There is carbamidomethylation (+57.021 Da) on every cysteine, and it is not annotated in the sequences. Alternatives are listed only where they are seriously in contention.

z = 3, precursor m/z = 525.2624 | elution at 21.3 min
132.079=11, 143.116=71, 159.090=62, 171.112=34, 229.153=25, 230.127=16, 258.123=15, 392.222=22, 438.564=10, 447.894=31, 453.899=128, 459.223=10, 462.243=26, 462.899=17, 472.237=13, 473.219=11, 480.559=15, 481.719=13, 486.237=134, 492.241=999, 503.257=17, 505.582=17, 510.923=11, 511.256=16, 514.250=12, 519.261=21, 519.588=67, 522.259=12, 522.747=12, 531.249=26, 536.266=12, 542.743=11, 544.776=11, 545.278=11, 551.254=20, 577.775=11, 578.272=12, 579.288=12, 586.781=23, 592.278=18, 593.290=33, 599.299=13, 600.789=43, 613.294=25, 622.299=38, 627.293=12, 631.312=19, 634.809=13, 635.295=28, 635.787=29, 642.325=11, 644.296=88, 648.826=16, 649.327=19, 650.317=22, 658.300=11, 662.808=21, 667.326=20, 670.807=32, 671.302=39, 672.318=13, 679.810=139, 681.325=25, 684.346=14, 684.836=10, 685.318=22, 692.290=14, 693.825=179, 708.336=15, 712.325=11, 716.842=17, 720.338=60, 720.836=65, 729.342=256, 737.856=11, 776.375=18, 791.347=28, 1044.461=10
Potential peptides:
  VAWRNRCQNRDV, probability 99%
Formula: C64H104N26O19S | Calculated monoisotopic mass: 1572.7692 Da | Mass error: -2.4 ppm | Matched intensity: 59% | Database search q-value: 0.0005 | Taxon: Homo sapiens | Order taken from the database: W3-R4, N5-R6, R10-V12
Assignments:
* 143.12 = a2
* 159.09 = imm. W
* 171.11 = b2
* 392.22 = b6^2+
* 472.24 = b7^2+
* 492.24 = y11^3+
* 503.26 = y4
* 519.26 = prec-H2O^3+
* 519.59 = prec-NH3^3+
* 531.25 = y8^2+
* 536.27 = b8^2+
* 593.29 = b9^2+
* 600.79 = y9-NH3^2+
* 631.31 = y5
* 693.83 = y10-NH3^2+
* 720.34 = b11-NH3^2+
* 720.84 = b11-NH3^2+ 13C
* 729.34 = y11-NH3^2+
* 737.86 = y11^2+
* 791.35 = y6
* 1044.46 = y8-NH3

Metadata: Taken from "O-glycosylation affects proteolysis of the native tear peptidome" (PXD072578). The analysed material came from Homo sapiens. Sample details: material: tear fluid; extract: endogenous peptides (10 kDa filtrate). Peptides analyzed as is, no protease digest. Peptides were fragmented with HCD and the spectra were recorded on Orbitrap Eclipse.